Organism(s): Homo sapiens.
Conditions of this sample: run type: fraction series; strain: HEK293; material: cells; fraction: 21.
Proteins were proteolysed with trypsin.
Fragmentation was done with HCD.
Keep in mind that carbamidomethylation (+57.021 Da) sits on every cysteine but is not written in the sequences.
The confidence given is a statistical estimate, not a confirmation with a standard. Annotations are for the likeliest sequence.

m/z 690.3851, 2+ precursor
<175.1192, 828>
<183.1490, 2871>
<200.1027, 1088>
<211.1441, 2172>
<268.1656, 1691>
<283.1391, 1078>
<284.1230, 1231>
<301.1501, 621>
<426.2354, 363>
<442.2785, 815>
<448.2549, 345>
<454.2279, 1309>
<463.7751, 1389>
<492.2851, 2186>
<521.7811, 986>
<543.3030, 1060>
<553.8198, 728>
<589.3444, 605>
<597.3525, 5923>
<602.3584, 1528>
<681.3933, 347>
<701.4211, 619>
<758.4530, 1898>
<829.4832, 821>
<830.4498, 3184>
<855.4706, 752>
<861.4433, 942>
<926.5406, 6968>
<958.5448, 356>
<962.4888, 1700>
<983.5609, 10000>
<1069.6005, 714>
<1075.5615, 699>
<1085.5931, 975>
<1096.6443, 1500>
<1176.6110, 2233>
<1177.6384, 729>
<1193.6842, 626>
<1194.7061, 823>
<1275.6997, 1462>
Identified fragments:
175.1192  y1
183.1490  PL-CO internal
211.1441  PL internal
268.1656  PLG internal
283.1391  GPAG internal
284.1230  b3
426.2354  a5
454.2279  b5
463.7751  y9(2+)
492.2851  y10(2+)
597.3525  y12(2+)
602.3584  y5
701.4211  y6
758.4530  y7
829.4832  y8
926.5406  y9
983.5609  y10
1096.6443  y11
1193.6842  y12
Possible identities:
#1 GQ[Deamidated]PLGPAGVQVSLR, 99%
Chemical formula: C60H102N18O19
Calculated monoisotopic mass: 1378.7569 Da
Precursor error: -0.9 ppm
Precursor neutral mass: 1378.756 Da
Order taken from the database: G1-Q2, Q10-L13